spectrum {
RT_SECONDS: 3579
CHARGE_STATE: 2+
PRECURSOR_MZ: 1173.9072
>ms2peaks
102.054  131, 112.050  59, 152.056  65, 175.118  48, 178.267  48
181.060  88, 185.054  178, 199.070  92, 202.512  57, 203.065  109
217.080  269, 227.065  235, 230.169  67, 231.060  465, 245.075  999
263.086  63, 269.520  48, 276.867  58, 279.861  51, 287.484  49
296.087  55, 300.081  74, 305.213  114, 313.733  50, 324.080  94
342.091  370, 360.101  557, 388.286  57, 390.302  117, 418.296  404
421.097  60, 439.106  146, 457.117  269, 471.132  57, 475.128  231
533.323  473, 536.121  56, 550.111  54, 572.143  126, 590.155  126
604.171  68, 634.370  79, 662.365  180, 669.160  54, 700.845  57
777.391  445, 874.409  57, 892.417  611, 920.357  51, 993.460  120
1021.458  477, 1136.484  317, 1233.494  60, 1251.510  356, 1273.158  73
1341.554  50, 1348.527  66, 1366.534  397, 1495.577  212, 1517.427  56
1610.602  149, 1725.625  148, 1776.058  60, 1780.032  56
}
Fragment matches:
mz,ion
263.086,y2 +ED
418.296,b1 +(tmtpro)-L
533.323,b2 +D
662.365,b3 +E
777.391,b4 +D
892.417,b5 +D
1021.458,b6 +E
1136.484,b7 +D
1251.510,b8 +D
1366.534,b9 +D
1495.577,b10 +E
1610.602,b11 +D
1725.625,b12 +D
245.075,y2-H2O
360.101,y3-H2O
475.128,y4-H2O
604.171,y5-H2O
874.409,b5-H2O
1233.494,b8-H2O
1348.527,b9-H2O
390.302,a1
634.370,a3
993.460,a6
203.065,internal-DD-CO
231.060,internal-DD
102.054,imm(E)
305.213,whole tag
Match: (tmtpro)-LDEDDEDDDEDDEDDED, probability 0.99
PTMs: a TMTpro tag on the N-terminus
Elemental formula: C83[13C]7H128N18[15N]2O53
Calculated monoisotopic mass: 2345.8111 Da
Matched intensity: 68%
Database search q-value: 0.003
Measured neutral mass: 2345.800 Da

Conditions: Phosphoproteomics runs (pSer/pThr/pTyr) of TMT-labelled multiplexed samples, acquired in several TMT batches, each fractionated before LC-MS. Recorded for this sample: fraction: 1. The digest was prepared with trypsin. Precursors were fragmented using HCD.